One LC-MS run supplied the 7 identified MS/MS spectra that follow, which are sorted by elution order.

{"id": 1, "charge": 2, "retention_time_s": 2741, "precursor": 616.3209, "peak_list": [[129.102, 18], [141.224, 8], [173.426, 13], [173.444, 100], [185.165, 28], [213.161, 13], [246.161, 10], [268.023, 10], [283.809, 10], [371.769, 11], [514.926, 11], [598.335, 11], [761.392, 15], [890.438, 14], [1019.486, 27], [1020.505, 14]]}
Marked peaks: 598.34 [y5] | 761.39 [y6] | 890.44 [y7] | 1019.49 [y8] | 213.16 [b2] | 129.10 [y1-H2O] | 185.17 [a2]
First choice: VLEEYSHQVK, probability 90%
Taxon: Mus musculus

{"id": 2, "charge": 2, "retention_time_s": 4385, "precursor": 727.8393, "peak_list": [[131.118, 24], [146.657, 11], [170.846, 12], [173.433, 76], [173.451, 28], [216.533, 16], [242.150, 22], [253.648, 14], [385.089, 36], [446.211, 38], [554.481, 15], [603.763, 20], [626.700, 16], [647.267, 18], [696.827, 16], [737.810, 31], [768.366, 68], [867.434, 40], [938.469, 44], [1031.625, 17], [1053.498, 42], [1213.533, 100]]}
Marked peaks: 768.37 [y7] | 867.43 [y8] | 938.47 [y9] | 1053.50 [y10] | 1213.53 [y11] | 242.15 [b2]
First choice: LQC[Carbamidomethyl]DAVNSAFSSR, probability 90%
Taxon: Mus musculus

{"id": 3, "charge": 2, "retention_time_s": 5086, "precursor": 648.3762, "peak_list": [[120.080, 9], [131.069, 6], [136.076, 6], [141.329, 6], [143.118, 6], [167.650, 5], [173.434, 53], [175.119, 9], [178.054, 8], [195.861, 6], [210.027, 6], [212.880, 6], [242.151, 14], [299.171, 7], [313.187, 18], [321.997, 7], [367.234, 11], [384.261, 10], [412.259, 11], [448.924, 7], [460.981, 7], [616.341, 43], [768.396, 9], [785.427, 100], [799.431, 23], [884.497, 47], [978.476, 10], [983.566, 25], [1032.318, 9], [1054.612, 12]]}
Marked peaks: 175.12 [y1] | 785.43 [y7] | 884.50 [y8] | 983.57 [y9] | 1054.61 [y10] | 242.15 [b3] | 313.19 [b4] | 412.26 [b5] | 768.40 [y7-NH3] | 384.26 [a5] | 299.17 [int. NAL] | 367.23 [int. AVVP]
First choice: AGLAVVPTNNALR, probability 90%
Taxon: Mus musculus

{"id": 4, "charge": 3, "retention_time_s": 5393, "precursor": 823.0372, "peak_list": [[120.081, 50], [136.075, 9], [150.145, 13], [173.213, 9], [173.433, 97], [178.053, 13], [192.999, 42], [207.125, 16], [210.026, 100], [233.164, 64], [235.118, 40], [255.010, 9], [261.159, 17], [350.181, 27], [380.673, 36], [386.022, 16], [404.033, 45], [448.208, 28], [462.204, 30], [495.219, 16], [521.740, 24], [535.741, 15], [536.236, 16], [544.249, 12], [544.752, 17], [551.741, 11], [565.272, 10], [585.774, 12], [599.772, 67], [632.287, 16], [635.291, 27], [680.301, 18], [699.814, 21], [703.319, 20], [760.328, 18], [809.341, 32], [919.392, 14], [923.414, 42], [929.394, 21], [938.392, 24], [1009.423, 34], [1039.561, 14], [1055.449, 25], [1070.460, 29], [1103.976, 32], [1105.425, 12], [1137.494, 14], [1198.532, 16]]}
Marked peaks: 350.18 [y3] | 565.27 [y5] | 680.30 [y6] | 809.34 [y7] | 938.39 [y8] | 1009.42 [y9] | 1137.49 [y10] | 1055.45 [y19^2+] | 1103.98 [y20^2+] | 261.16 [b2] | 235.12 [y2-H2O] | 233.16 [a2] | 495.22 [int. PPGQD] | 120.08 [imm. F] | 136.08 [imm. Y]
First choice: FLPPGQDHAGYFQAEEDTNPHP, probability 90%
Taxon: Mus musculus

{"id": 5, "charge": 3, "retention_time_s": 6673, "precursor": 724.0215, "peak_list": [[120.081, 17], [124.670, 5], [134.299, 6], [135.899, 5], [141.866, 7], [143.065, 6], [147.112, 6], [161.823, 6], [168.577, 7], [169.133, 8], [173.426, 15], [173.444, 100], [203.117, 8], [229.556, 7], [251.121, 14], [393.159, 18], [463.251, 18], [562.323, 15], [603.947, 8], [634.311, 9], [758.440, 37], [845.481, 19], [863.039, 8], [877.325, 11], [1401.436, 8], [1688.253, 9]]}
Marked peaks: 147.11 [y1] | 463.25 [y4] | 562.32 [y5] | 758.44 [y7] | 845.48 [y8] | 393.16 [b3] | 634.31 [b5] | 251.12 [a2] | 120.08 [imm. F]
First choice: FMNLQFQEGTESPVVTSQK, probability 90%
Taxon: Mus musculus

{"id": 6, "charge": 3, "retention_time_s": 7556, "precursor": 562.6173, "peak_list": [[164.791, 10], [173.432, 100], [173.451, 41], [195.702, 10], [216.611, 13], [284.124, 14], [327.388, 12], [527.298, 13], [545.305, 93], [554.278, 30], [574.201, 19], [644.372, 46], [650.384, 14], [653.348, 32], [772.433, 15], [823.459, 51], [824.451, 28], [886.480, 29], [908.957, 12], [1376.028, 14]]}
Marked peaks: 545.31 [y4] | 644.37 [y5] | 772.43 [y6] | 886.48 [y7] | 574.20 [b5] | 527.30 [y4-H2O]
First choice: ADEEEILNQVEQLR, probability 90%
Taxon: Mus musculus

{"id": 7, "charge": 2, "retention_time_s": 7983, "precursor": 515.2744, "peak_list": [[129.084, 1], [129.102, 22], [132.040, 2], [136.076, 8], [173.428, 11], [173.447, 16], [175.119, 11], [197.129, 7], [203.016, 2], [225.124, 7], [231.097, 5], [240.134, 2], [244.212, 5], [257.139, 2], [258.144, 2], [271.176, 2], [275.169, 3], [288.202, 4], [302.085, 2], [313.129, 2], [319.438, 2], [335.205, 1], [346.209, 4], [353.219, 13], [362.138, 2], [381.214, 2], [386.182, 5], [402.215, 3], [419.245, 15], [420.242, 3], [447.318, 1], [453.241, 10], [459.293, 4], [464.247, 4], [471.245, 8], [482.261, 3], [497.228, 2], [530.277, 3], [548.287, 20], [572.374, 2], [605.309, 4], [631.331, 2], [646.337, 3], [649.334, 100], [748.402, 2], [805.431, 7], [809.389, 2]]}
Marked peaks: 175.12 [y1] | 288.20 [y2] | 419.25 [y3] | 548.29 [y4] | 649.33 [y5] | 748.40 [y6] | 805.43 [y7] | 225.12 [b2] | 381.21 [b4] | 482.26 [b5] | 271.18 [y2-NH3] | 402.22 [y3-NH3] | 530.28 [y4-H2O] | 631.33 [y5-H2O] | 464.25 [b5-H2O] | 197.13 [a2] | 353.22 [a4] | 231.10 [int. TE] | 240.13 [int. GVT-H2O] | 258.14 [int. GVT] | 362.14 [int. TEM]
First choice: [Gln->pyro-Glu]-QLGVTEMLR, probability 99%
Taxon: Mus musculus
Likely interfering peptide: TFHIFYYLLAGAK (3+), giving 275.17 [y3] | 346.21 [y4] | 386.18 [b3] | 459.29 [y5] | 572.37 [y6] | 646.34 [b5]

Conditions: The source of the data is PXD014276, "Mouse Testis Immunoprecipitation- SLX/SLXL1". Species sampled: Mus musculus. Immunoprecipitation of SLX/SLXL1 from mouse testis lysate followed by mass spectrometry. Testes from wild type, Slx knockout, Slxl1 knockout and double knockout males were compared to identify interacting proteins. Experimental condition: material: testis lysate; treatment: SLX/SLXL1 antibody immunoprecipitation. Proteolysis: trypsin. Frag. method: HCD.